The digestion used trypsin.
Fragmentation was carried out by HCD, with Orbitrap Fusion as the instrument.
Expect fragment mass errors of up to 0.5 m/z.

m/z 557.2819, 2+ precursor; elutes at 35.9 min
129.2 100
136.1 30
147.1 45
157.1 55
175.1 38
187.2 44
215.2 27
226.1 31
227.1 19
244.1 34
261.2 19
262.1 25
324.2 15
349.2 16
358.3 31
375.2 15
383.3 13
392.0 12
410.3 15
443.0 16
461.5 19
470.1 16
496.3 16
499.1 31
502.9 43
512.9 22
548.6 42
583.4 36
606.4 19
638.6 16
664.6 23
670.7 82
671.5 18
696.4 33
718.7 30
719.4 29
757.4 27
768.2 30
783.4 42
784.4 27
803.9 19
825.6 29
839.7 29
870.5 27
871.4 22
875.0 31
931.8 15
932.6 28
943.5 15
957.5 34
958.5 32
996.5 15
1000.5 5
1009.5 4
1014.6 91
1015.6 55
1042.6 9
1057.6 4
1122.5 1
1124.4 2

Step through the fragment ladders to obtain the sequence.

Taking the precursor at m/z 557.2819 with its charge of 2+, we get a neutral mass of 1112.549 Da.

y ladder, starting at 19.018 for water plus a proton, read from the C-terminus:
y1 147.1: +128.1 = K/Q
y3 349.2: +202.1 = a gap (could be A + M, or C + V, or D + S, or T + T, in either order)
y4 496.3: +147.1 = F
y5 583.4: +87.1 = S
y6 696.4: +113.0 = L/I
y7 783.4: +87.0 = S
y8 870.5: +87.1 = S
y9 957.5: +87.0 = S
y10 1014.6: +57.1 = G
What is left from the last y ion to MH+: 99.0 = V

b ladder (N-terminus first), start = proton (1.007):
b? 157.1: +156.1 = a gap (could be R, or G + V, in either order)
b? 244.1: +87.0 = S

Sequence with mass gaps: VGSSSLSF<202.1>(K/Q). L stands for leucine or isoleucine, which have the same mass.

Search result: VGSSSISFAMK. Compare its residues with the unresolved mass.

AM accounts for the 202.1 gap (calc. 202.078).
The peptide's calculated mass is 1112.554 Da.

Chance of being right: 99%
Ions assigned: 129.2: a2; 147.1: y1; 157.1: b2; 226.1: b3-H2O; 244.1: b3; 261.2: y2-NH3; 349.2: y3; 496.3: y4; 548.6: parent-H2O^2+; 583.4: y5; 696.4: y6; 783.4: y7; 784.4: y7 M+1; 870.5: y8; 957.5: y9; 1014.6: y10; 1015.6: y10 M+1